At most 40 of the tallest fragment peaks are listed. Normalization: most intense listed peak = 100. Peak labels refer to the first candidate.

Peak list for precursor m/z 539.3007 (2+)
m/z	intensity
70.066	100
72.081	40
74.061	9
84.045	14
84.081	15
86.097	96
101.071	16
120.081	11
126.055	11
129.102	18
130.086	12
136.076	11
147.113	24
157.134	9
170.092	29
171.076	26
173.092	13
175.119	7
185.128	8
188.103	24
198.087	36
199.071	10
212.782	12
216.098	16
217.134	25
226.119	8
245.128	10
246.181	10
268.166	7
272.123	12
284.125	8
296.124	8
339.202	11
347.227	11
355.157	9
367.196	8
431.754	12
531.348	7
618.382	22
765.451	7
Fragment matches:
m/z 147.113: y1 +K
m/z 246.181: y2 +V
m/z 347.227: y3 +T
m/z 531.348: y5 +AL
m/z 618.382: y6 +S
m/z 765.451: y7 +F
m/z 431.754: y8^2+ +P
m/z 216.098: b2 +QS
m/z 129.102: y1-18
m/z 130.086: y1-17
m/z 198.087: b2-18
m/z 199.071: b2-17
m/z 296.124: b3-17
m/z 101.071: a1
m/z 188.103: a2
m/z 157.134: internal AL-28
m/z 185.128: internal AL
m/z 217.134: internal PF-28
m/z 245.128: internal PF
m/z 70.066: immonium P
m/z 72.081: immonium V
m/z 74.061: immonium T
m/z 84.045: immonium Q-17
m/z 84.081: immonium K-17
m/z 86.097: immonium L/I
m/z 120.081: immonium F
Potential peptides: {"QSPFSALTVK": "99%"}
Monoisotopic mass: 1076.5866 Da
Matched intensity: 77%
Backbone bonds with an ion: 7 of 9
Order not shown by the fragments: Q1-S2, A6-L7

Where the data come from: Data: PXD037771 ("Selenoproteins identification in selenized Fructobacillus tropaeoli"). Sample organism: Fructobacillus tropaeoli. The study examines how the lactic acid bacterium Fructobacillus tropaeoli CRL 2034 makes selenoproteins. Cells were grown with 0 or 5 ppm selenium, and their cell-free extracts were separated by size-exclusion chromatography with selenium detection by ICP-MS. The main selenium peak was then digested and analysed by shotgun proteomics. Sample conditions: strain: CRL 2034; material: cell-free extract; medium: MRSf; time: 24 h growth; extract: size-exclusion chromatography selenium peak fraction, trypsin digest. The protease here was trypsin. The peptide ions were fragmented by HCD; the mass spectrometer was Q Exactive HF.